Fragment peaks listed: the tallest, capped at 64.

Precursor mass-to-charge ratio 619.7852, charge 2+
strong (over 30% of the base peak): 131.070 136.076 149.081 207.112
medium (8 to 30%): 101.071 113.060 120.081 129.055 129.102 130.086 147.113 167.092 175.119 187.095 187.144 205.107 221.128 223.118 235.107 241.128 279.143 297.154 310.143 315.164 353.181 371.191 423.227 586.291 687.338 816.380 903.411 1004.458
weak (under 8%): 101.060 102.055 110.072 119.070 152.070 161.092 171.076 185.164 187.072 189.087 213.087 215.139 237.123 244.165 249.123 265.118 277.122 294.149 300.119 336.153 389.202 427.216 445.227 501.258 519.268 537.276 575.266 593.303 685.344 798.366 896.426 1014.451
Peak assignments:
y(1) +K: 147.113
y(2) +M[Dioxidation]: 310.143
y(3) +L: 423.227
y(4) +Y: 586.291
y(5) +T: 687.338
y(6) +E: 816.380
y(7) +S: 903.411
y(8) +T: 1004.458
b(2) +AY: 235.107
b(3) +T: 336.153
y(1)-H2O: 129.102
y(1)-NH3: 130.086
y(6)-H2O: 798.366
a(2): 207.112
int(TS-CO): 161.092
int(TS-H2O): 171.076
int(TS): 189.087
int(YT-CO): 237.123
int(YT): 265.118
int(LM[Dioxidation]): 277.122
immonium E: 102.055
immonium Y: 136.076
Putative peptide: AYTSETYLM[Dioxidation]K (90%)
Formula: C54H83N11O20S
Monoisotopic mass: 1237.5537 Da
Precursor mass error: +1.8 ppm
Matched intensity: 48%
Bonds covered: 8 of 9
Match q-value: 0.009

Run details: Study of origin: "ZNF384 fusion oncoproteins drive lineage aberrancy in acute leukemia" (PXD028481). Sample species: Homo sapiens. Sample details: extract: RIME chromatin immunoprecipitation. Protein cleavage by trypsin. The instrument was Q Exactive, and the fragmentation method was HCD.